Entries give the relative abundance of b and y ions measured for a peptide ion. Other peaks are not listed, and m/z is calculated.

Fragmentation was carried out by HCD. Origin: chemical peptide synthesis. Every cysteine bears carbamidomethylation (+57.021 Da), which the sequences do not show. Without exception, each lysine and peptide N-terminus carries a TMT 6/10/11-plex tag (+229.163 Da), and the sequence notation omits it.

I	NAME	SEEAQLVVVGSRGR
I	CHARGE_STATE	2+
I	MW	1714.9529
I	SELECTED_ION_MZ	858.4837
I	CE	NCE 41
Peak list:
[774.3831, 100] [b5]
[575.2874, 74] [b3]
[446.2448, 58] [b2]
[887.4672, 58] [b6]
[175.1190, 53] [y1]
[986.5356, 44] [b7]
[646.3245, 42] [b4]
[317.2022, 41] [b1]
[232.1404, 24] [y2]
[1085.6040, 19] [b8]
[771.4279, 14] [b13²⁺]
[730.4318, 12] [y7]
[532.2950, 11] [y5]
[475.2736, 10] [y4]
[742.9172, 10] [b12²⁺]
[1141.6801, 8] [y11]
[388.2415, 7] [y3]
[571.3436, 6] [y11²⁺]
[631.3634, 6] [y6]
[1184.6724, 5] [b9]
[635.8649, 3] [y12²⁺]
[1070.6429, 3] [y10]
[1270.7227, 2] [y12]

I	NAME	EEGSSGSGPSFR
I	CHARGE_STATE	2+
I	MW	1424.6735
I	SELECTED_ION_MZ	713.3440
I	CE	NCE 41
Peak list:
[175.1190, 100] [y1]
[920.4159, 77] [b8]
[359.2128, 70] [b1]
[938.4326, 58] [y10]
[488.2554, 47] [b2]
[863.3944, 47] [b7]
[1067.4752, 43] [y11]
[776.3624, 41] [b6]
[632.3089, 37] [b4]
[719.3409, 26] [b5]
[545.2769, 24] [b3]
[563.2936, 24] [y5]
[506.2722, 23] [y4]
[322.1874, 19] [y2]
[707.3471, 18] [y7]
[794.3792, 17] [y8]
[1104.5006, 13] [b10]
[650.3256, 11] [y6]
[881.4112, 11] [y9]
[409.2194, 3] [y3]
[1017.4686, 3] [b9]

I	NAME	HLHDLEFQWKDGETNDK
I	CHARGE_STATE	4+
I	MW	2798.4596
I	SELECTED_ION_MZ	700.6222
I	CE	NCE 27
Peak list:
[487.7665, 100] [b6²⁺]
[366.7032, 80] [b4²⁺]
[775.9144, 79] [y9²⁺]
[625.3300, 54] [b8²⁺]
[376.2757, 53] [y1]
[682.8748, 53] [y8²⁺]
[913.4779, 41] [y11²⁺]
[423.2452, 39] [b5²⁺]
[977.9992, 30] [y12²⁺]
[598.3348, 27] [b10³⁺]
[839.9437, 27] [y10²⁺]
[698.6985, 24] [b13³⁺]
[561.3007, 22] [b7²⁺]
[706.3933, 22] [y4]
[636.6771, 18] [b11³⁺]
[732.3810, 17] [b14³⁺]
[605.3456, 16] [y3]
[480.3132, 15] [b2]
[892.4573, 15] [y6]
[1034.5413, 15] [y13²⁺]
[309.1897, 13] [b3²⁺]
[491.3027, 11] [y2]
[652.3352, 11] [y12³⁺]
[1007.4843, 10] [y7]
[617.3721, 8] [b3]
[718.3696, 8] [b9²⁺]
[974.5257, 8] [b6]
[609.3210, 7] [y11³⁺]
[655.6843, 7] [b12³⁺]
[690.0299, 7] [y13³⁺]
[1047.5441, 6] [b13²⁺]
[560.2982, 5] [y10³⁺]
[353.7003, 4] [y4²⁺]

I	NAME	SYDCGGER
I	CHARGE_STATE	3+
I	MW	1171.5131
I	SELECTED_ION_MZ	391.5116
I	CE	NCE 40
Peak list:
[175.1190, 100] [y1]
[418.2045, 95] [y4]
[480.2656, 66] [b2]
[578.2351, 31] [y5]
[361.1830, 27] [y3]
[595.2925, 23] [b3]
[693.2621, 11] [y6]
[304.1616, 10] [y2]
[181.0951, 3] [y3²⁺]
[289.6212, 2] [y5²⁺]

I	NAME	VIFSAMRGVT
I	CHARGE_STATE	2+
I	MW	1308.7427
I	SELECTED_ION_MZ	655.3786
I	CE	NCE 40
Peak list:
[329.2386, 100] [b1]
[442.3227, 39] [b2]
[747.4603, 39] [b5]
[981.5186, 29] [y9]
[589.3911, 28] [b3]
[676.4232, 27] [b4]
[517.8046, 22] [b7²⁺]
[868.4346, 17] [y8]
[878.5007, 14] [b6]
[546.3153, 11] [b8²⁺]
[721.3661, 11] [y7]
[1091.6233, 8] [b8]
[595.8495, 6] [b9²⁺]
[120.0655, 5] [y1]
[432.2565, 5] [y4]
[634.3341, 4] [y6]
[219.1339, 3] [y2]
[563.2970, 3] [y5]
[361.1867, 2] [y7²⁺]

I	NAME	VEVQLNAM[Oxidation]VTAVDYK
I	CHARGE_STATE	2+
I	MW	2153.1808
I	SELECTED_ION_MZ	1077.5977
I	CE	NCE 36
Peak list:
[539.3391, 100] [y2]
[458.2812, 71] [b2]
[685.4082, 66] [b4]
[557.3496, 38] [b3]
[654.3660, 32] [y3]
[376.2757, 31] [y1]
[329.2386, 30] [b1]
[798.4922, 26] [b5]
[912.5352, 26] [b6]
[983.5723, 23] [b7]
[824.4716, 21] [y5]
[925.5192, 20] [y6]
[753.4344, 14] [y4]
[1024.5876, 13] [y7]
[1130.6077, 4] [b8]
[1229.6761, 2] [b9]
[1356.7031, 2] [y10]

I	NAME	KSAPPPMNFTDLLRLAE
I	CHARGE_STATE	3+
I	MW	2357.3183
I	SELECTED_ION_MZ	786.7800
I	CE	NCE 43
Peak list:
[373.2523, 100] [b3²⁺]
[421.7787, 65] [b4²⁺]
[337.7337, 33] [b2²⁺]
[714.4509, 33] [y6]
[745.4973, 24] [b3]
[674.4601, 20] [b2]
[1419.7301, 18] [y12]
[587.4281, 15] [b1]
[930.5255, 11] [y8]
[641.3731, 10] [b8²⁺]
[758.8951, 10] [y13²⁺]
[1191.6368, 10] [y10]
[584.3516, 8] [b7²⁺]
[294.2177, 7] [b1²⁺]
[470.3050, 7] [b5²⁺]
[829.4778, 7] [y7]
[1077.5939, 7] [y9]
[1322.6772, 7] [y11]
[1516.7828, 7] [y13]
[601.3668, 6] [y5]
[488.2827, 4] [y4]
[518.8314, 4] [b6²⁺]
[148.0604, 3] [y1]
[714.9073, 3] [b9²⁺]
[822.9446, 3] [b11²⁺]
[1613.8356, 3] [y14]

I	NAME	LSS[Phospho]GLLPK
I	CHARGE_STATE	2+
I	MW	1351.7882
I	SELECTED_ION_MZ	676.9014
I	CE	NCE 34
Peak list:
[473.3285, 100] [y2]
[343.2543, 23] [b1]
[586.4125, 16] [y3]
[430.2863, 12] [b2]
[756.5181, 12] [y5]
[376.2757, 11] [y1]
[880.4742, 7] [b6]
[699.4966, 3] [y4]